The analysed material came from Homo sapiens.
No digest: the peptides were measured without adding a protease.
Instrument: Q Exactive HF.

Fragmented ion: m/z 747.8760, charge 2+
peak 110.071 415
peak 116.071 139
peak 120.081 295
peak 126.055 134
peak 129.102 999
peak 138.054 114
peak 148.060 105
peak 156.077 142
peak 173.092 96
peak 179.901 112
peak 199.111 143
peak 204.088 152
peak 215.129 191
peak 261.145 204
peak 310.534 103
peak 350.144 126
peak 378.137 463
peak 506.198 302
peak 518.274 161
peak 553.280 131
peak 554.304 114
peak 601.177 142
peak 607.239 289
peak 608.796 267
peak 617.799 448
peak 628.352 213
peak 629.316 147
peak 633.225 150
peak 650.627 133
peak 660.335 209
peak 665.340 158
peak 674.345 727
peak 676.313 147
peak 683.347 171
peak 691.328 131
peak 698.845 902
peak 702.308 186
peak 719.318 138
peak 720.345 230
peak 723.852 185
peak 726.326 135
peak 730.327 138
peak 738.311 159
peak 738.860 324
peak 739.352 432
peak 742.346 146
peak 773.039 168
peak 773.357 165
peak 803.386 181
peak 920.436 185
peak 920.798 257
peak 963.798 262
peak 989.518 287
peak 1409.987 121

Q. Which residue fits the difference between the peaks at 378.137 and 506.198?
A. Spacing 128.061 -> glutamine (Q), residue mass 128.059.

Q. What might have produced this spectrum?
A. [Gln->pyro-Glu]-QEHQTLKEKELE (prob. 99%)

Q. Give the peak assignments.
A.
y1	148.060
y2	261.145
y4	518.274
b3	378.137
b4	506.198
b5	607.239
b6	720.345
b9++	553.280
b10++	617.799
b11++	674.345
y5-H2O	629.316
y11-H2O++	683.347
b6-H2O	702.308
b10-H2O++	608.796
b11-H2O++	665.340
a3	350.144
precursor-H2O++	738.860
precursor-NH3++	739.352
immonium H	110.071